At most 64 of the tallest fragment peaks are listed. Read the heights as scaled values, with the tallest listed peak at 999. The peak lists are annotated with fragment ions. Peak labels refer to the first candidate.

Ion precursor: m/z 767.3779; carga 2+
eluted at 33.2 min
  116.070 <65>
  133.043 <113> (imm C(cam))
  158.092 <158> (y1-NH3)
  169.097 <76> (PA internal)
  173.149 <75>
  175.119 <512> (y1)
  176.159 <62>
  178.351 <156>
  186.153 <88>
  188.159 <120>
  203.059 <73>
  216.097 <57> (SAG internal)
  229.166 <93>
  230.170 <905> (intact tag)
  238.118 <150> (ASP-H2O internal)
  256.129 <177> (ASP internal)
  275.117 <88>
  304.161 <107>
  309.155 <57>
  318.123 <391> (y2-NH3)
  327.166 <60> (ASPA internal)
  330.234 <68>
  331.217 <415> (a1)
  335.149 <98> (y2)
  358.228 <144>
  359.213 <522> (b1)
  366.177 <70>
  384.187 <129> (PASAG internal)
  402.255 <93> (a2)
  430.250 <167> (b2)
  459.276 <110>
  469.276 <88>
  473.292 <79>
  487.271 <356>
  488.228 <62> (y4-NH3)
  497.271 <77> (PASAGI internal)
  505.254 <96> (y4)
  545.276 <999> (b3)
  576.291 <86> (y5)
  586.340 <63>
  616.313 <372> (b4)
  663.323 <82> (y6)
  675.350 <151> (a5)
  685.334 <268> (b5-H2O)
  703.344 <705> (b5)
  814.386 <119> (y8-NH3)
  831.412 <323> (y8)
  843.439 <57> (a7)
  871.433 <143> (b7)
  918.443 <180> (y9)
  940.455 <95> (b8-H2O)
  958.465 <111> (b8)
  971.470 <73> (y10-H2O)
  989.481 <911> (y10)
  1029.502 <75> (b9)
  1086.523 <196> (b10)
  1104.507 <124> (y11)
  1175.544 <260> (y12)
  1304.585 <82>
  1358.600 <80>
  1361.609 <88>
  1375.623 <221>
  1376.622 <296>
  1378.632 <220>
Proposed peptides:
1. [TMT6plex]-EADASPASAGIC[Carbamidomethyl]R (very strong, 99%)
Calculated mass: 1532.7456 Da | Precursor error: -2.8 ppm | Cleavages seen: 11 of 12 | Protein: Nuclear pore complex protein Nup85 (NUP85, Q9BW27) | Species: Homo sapiens

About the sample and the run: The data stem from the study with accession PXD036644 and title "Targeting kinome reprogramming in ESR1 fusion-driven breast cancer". Species in the dataset: Homo sapiens and Mus musculus. Digestion: trypsin. Spectra were acquired by HCD fragmentation; the instrument was LTQ Orbitrap.